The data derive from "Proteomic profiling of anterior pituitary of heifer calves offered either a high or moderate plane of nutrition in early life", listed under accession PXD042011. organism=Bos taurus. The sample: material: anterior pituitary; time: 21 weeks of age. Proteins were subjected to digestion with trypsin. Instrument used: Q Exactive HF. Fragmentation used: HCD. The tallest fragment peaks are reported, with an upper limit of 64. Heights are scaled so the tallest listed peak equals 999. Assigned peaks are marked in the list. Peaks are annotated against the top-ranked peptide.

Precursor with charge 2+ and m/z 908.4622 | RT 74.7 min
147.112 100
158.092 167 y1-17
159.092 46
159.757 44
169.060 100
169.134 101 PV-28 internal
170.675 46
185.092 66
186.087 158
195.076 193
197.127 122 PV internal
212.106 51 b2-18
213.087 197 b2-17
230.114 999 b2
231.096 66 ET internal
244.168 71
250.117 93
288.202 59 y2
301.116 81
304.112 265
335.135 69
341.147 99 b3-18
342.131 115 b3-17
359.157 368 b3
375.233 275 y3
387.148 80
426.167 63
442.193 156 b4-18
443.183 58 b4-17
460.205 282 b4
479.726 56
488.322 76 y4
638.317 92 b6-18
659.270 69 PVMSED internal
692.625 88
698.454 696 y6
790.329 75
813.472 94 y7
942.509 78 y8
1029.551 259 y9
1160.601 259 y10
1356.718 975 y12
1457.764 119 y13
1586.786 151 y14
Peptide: TQETPVMSEDPLISLR (0.99)
PTMs: none
Error: +0.8 ppm
Cleavages seen: 11 of 15
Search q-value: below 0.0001
Precursor neutral mass: 1814.910 Da
Residues the ladder does not order: T1-Q2, P5-V6, P11-L12, L15-R16